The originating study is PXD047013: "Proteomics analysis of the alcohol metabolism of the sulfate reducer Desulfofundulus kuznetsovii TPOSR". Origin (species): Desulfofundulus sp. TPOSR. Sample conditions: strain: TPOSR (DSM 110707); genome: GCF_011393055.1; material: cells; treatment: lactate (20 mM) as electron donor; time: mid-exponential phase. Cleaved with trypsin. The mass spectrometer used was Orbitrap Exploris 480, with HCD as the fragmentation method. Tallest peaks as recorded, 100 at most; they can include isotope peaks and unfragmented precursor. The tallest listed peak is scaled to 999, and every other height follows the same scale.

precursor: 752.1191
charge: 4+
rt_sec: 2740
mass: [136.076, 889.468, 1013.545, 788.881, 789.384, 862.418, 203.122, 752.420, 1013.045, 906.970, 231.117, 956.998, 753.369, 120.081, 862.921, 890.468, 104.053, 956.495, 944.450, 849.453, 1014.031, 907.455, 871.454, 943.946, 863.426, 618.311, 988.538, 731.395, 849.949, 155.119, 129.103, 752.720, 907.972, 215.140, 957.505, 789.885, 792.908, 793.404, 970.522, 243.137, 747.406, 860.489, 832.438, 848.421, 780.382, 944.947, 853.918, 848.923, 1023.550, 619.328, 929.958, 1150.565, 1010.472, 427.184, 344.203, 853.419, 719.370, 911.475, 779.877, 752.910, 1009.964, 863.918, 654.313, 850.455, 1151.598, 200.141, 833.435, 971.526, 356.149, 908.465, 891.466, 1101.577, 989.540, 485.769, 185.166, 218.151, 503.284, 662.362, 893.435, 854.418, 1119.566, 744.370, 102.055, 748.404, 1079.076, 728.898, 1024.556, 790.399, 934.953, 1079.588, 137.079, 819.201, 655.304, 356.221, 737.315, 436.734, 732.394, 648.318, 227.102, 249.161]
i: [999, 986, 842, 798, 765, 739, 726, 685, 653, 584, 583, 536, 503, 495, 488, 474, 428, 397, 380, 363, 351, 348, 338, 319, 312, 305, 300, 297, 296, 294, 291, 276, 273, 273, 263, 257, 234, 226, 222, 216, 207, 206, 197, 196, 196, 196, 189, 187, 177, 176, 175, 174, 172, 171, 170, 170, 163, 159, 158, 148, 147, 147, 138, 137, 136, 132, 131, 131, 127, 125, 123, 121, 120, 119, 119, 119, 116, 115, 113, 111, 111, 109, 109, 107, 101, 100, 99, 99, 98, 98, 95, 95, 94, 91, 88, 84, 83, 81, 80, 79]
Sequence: EILEGKHDDLPEEAFYMVGTIDDAVAK
Reliability: 0.99
Modified residues: none
Calculated mass: 3004.4376 Da
Mass error: +3.2 ppm
Intensity explained: 56%
Protein: ATP synthase subunit beta (atpD, A0A1M6HP77)
Observed mass: 3004.447 Da
Interpreted peaks: 136.076 imm. Y, 889.468 y9, 788.881 b14++, 789.384 b14++ 13C, 862.418 b15++, 203.122 int. MV-CO, 231.117 int. MV, 120.081 imm. F, 862.921 b15++ 13C, 890.468 y9 13C, 104.053 imm. M, 944.450 b16++ 13C, 871.454 y9-H2O, 943.946 b16++, 863.426 b15++ 13C2, 618.311 y6, 988.538 y10, 731.395 y7, 129.103 y1-H2O, 215.140 a2, 789.885 b14++ 13C2, 970.522 y10-H2O, 243.137 b2, 832.438 y8, 780.382 b14-NH3++, 944.947 b16++ 13C2, 853.918 b15-H2O++ 13C, 1150.565 b10, 427.184 int. PEEA, 853.419 b15-H2O++, 779.877 b14-H2O++, 200.141 y2-H2O, 833.435 y8 13C, 971.526 y10-H2O 13C, 356.149 int. PEE, 891.466 y9 13C2, 1101.577 y11-H2O, 989.540 y10 13C, 485.769 y10-H2O++, 218.151 y2, 503.284 y5, 854.418 b15-H2O++ 13C2, 1119.566 y11, 744.370 b13-H2O++, 102.055 a1, 790.399 b7-NH3, 934.953 b16-H2O++, 137.079 imm. Y 13C, 356.221 b3, 737.315 int. PEEAFY, 732.394 y7 13C, 227.102 int. PE